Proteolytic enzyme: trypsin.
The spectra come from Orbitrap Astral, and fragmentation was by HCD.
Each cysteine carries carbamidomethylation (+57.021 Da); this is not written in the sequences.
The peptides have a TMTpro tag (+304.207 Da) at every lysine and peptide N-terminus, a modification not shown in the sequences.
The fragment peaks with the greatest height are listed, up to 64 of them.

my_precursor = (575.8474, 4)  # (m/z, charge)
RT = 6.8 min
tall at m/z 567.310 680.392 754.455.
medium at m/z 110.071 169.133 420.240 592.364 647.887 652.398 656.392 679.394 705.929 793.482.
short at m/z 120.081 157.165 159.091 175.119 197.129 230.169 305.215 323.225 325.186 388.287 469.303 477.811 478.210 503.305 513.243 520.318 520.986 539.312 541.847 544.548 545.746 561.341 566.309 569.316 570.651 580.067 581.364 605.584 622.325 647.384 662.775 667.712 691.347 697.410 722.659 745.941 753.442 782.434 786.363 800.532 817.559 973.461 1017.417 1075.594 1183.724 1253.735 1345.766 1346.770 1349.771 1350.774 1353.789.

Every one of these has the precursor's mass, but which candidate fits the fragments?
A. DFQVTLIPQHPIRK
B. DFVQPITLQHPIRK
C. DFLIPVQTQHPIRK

DFLIPVQTQHPIRK, option C.

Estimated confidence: 99%
Assignments: immonium H at 110.071 | immonium F at 120.081 | int. PV-CO at 169.133 | int. PV at 197.129 | intact tag at 305.215 | int. PVQ at 325.186 | b(1) at 420.240 | y(5)-NH3++ at 469.303 | y(5)++ at 477.811 | y(10)+++ at 503.305 | a(2) at 539.312 | y(6)++ at 541.847 | b(2) at 567.310 | y(7)++ at 592.364 | y(8)-H2O++ at 647.384 | y(8)-NH3++ at 647.887 | a(3) at 652.398 | y(8)++ at 656.392 | b(3) at 680.392 | y(9)-NH3++ at 697.410 | y(9)++ at 705.929 | y(10)-NH3++ at 745.941 | y(10)++ at 754.455 | b(11)-NH3++ at 782.434 | b(4) at 793.482 | y(4)-NH3 at 800.532 | y(4) at 817.559 | y(7) at 1183.724 | b(9) at 1346.770